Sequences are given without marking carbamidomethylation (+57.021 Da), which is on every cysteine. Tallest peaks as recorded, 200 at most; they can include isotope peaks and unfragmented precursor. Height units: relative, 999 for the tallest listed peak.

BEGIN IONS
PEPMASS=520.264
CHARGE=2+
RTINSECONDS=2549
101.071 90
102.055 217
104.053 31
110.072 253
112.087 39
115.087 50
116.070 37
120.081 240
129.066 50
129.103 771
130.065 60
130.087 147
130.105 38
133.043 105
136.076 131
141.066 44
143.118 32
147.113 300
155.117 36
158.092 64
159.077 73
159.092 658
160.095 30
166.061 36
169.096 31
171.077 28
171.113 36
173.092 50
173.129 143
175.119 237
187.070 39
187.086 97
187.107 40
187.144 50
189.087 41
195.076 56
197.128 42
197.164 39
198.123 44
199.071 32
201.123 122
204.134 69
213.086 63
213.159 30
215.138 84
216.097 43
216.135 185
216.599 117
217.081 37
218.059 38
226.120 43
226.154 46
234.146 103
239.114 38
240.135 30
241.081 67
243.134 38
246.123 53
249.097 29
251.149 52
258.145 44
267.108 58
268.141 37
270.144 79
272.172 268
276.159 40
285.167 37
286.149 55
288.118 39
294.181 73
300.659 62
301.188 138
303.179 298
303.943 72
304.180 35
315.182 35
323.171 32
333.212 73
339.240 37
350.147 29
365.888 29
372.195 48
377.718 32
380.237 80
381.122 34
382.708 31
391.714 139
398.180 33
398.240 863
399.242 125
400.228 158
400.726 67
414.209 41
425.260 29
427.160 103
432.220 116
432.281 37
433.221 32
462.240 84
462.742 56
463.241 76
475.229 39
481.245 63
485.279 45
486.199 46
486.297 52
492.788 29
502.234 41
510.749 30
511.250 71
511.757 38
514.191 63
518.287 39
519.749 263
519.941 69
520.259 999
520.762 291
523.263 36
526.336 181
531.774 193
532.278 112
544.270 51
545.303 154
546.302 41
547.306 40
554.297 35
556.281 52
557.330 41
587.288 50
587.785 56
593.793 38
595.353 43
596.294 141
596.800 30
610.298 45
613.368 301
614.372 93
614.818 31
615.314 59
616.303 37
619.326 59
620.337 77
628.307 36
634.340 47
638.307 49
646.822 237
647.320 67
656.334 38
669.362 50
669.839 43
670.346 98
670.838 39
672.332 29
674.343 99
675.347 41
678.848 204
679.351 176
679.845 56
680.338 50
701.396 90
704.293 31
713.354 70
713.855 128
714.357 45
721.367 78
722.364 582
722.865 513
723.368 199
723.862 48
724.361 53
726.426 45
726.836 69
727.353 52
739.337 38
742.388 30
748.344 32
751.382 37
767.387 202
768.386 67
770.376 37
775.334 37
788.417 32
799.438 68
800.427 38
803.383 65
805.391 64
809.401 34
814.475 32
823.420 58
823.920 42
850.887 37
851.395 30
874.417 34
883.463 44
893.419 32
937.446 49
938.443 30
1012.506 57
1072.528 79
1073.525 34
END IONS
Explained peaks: y1 +K = 147.113, y2 +G = 204.134, y3 +P = 301.188, y4 +P = 398.240, y5 +K = 526.336, y6 +S = 613.368, y7 +W = 799.438, y7²⁺ = 400.228, b2 +(-17.03)-QE = 241.081, b3 +W = 427.160, b4 +S = 514.191, b6 +KP = 739.337, b8 +PG = 893.419, y1-H2O = 129.103, y1-NH3 = 130.087, y2-NH3 = 187.107, y6-H2O = 595.353, y7-NH3²⁺ = 391.714, a2 = 213.086, a4 = 486.199, p-H2O²⁺ = 511.250, immonium Q = 101.071, immonium E = 102.055, immonium W = 159.092, y1-H2O 13C = 130.105, immonium W 13C = 160.095, y4 13C = 399.242, y7²⁺ 13C = 400.726, y6 13C = 614.372
Peptide candidates:
1. (-17.03)-QEWSKPPGK: confident, 99%
Share of listed intensity explained: 27%; From protein: Mitotic interactor and substrate of PLK1 (Misp, Q9D279); Taxon: Mus musculus; Precursor neutral mass: 1038.513 Da

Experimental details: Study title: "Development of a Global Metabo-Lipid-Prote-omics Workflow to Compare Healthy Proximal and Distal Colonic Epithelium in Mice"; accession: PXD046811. The sample analysed here came from Mus musculus. Sample conditions: genotype: wild type; health: healthy. The protein sample was treated with trypsin for digestion. Mass spectrometer Q Exactive HF-X, fragmentation HCD.